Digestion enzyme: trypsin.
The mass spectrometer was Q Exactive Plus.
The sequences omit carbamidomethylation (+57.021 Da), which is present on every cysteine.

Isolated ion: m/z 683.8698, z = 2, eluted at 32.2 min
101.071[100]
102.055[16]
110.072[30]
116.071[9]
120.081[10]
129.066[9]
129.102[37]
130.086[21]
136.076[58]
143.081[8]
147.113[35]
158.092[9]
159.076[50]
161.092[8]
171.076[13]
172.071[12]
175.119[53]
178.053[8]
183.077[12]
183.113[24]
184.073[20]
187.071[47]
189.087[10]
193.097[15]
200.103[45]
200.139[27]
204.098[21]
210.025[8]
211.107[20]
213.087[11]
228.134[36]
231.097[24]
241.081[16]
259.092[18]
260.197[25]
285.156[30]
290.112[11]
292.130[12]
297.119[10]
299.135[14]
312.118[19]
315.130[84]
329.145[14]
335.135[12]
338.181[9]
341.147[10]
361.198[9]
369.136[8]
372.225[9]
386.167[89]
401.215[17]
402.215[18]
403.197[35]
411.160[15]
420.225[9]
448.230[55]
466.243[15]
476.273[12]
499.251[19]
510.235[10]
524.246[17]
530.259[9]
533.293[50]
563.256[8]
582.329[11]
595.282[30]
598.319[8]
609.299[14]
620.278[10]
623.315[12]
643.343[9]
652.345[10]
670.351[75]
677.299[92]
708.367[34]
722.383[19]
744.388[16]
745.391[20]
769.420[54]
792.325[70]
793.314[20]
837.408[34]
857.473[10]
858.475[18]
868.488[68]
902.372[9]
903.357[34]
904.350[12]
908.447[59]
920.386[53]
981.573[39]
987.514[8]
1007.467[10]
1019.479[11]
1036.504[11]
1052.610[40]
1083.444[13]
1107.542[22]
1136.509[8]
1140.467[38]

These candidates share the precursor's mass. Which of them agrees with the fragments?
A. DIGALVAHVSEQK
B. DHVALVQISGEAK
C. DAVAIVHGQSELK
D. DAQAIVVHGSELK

Answer: D

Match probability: 99%
Matched peaks: 147.11 = y1; 260.20 = y2; 476.27 = y4; 533.29 = y5; 670.35 = y6; 769.42 = y7; 868.49 = y8; 981.57 = y9; 1052.61 = y10; 187.07 = b2; 315.13 = b3; 386.17 = b4; 499.25 = b5; 598.32 = b6; 1107.54 = b11; 129.10 = y1-H2O; 130.09 = y1-NH3; 652.35 = y6-H2O; 582.33 = y11-NH3^2; 297.12 = b3-H2O; 369.14 = b4-NH3; 159.08 = a2; 411.16 = int(HGSE); 101.07 = imm. Q; 102.06 = imm. E; 110.07 = imm. H
Another precursor seems to contribute: LNGYQDGGDSWR/2 at m/z 684.30, with 175.12 = y1; 228.13 = b2; 285.16 = b3; 361.20 = y2; 448.23 = y3; 563.26 = y4; 620.28 = y5; 677.30 = y6; 792.33 = y7; 920.39 = y8; 1083.44 = y9; 1140.47 = y10